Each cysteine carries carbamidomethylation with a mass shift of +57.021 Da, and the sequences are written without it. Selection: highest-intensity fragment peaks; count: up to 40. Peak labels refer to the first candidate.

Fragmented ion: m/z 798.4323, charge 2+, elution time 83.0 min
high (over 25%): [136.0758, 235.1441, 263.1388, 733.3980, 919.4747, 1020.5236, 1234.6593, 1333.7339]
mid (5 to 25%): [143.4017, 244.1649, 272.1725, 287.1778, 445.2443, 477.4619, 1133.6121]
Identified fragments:
136.0758 imm. Y
235.1441 a2+
263.1388 b2+
272.1725 y2+
445.2443 b4-H2O+
733.3980 y7+
919.4747 y8+
1020.5236 y9+
1133.6121 y10+
1234.6593 y11+
1333.7339 y12+
Interpretation: YVVTITWGGYAIPR
How sure: confident
Runners-up: none found
Monoisotopic mass: 1594.8508 Da
Mass error: -0.4 ppm
Share of listed intensity explained: 92%
Bonds covered: 7 of 13
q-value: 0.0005
Measured neutral mass: 1594.850 Da
Order taken from the database: Y1-V2, G8-I12, P13-R14

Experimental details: Taxon: Mus musculus. Recorded for this sample: material: soleus muscle fiber sarcoplasm, laser-microdissected; extract: tryptic digest. The proteins had been digested by trypsin. The instrument in this experiment was Q Exactive.